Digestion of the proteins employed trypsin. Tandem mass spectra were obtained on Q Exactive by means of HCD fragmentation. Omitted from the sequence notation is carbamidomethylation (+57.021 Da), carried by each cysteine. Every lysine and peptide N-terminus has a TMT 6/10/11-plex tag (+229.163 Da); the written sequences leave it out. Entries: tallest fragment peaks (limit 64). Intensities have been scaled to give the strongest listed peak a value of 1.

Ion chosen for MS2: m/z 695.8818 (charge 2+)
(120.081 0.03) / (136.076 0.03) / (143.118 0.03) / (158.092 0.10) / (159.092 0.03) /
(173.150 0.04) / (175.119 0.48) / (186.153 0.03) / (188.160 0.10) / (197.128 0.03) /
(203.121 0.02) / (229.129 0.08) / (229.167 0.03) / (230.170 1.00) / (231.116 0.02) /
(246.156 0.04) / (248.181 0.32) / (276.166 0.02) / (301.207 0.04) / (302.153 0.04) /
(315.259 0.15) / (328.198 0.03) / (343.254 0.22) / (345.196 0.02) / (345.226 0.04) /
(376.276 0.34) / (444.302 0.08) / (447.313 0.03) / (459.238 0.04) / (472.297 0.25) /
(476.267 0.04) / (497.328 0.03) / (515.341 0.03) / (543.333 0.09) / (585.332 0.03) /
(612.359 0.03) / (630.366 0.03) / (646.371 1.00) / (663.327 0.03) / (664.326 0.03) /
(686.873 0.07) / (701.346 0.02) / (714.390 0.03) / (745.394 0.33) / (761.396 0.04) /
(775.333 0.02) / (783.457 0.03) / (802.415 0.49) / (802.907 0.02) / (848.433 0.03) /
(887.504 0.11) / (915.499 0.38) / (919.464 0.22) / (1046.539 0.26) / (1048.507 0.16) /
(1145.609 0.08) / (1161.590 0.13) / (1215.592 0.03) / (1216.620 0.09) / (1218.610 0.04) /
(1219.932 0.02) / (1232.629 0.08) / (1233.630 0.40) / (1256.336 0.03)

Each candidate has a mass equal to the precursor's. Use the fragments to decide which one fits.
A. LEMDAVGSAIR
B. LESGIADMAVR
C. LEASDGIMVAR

Answer: C (LEASDGIMVAR).

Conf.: 99%
Peak assignments:
m/z 175.119: y(1)
m/z 246.156: y(2)
m/z 345.226: y(3)
m/z 476.267: y(4)
m/z 646.371: y(6)
m/z 761.396: y(7)
m/z 848.433: y(8)
m/z 919.464: y(9)
m/z 1048.507: y(10)
m/z 343.254: b(1)
m/z 472.297: b(2)
m/z 543.333: b(3)
m/z 630.366: b(4)
m/z 745.394: b(5)
m/z 802.415: b(6)
m/z 915.499: b(7)
m/z 1046.539: b(8)
m/z 1145.609: b(9)
m/z 158.092: y(1)-NH3
m/z 229.129: y(2)-NH3
m/z 328.198: y(3)-NH3
m/z 459.238: y(4)-NH3
m/z 612.359: b(4)-H2O
m/z 315.259: a(1)
m/z 444.302: a(2)
m/z 515.341: a(3)
m/z 887.504: a(7)
m/z 686.873: parent-H2O^2+
m/z 203.121: MV-CO internal
m/z 231.116: MV internal
m/z 302.153: GIM internal
m/z 230.170: tag ion